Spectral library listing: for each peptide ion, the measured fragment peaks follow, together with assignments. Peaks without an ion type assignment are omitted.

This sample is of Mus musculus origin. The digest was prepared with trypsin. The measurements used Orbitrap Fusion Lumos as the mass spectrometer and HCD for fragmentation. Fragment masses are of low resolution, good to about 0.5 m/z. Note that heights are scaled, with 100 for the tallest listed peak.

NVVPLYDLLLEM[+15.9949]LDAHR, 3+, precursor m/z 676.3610
- 175.06=13 "y(1)"
- 186.12=75 "a(2)"
- 214.09=100 "b(2)"
- 313.14=33 "b(3)"
- 383.14=18 "y(3)"
- 498.13=16 "y(4)"
- 572.32=31 "y(14)^3"
- 668.27=19 "b(6)-H2O"
- 671.30=17 "y(11)^2"
- 753.11=35 "y(12)^2"
- 857.87=50 "y(14)^2"
- 858.86=99 "b(15)^2"
- 887.30=44 "y(7)"
- 907.91=55 "y(15)^2"
- 1000.38=36 "y(8)"
- 1001.48=21 "y(8) M+1"
- 1113.57=20 "y(9)"
ID confidence: secure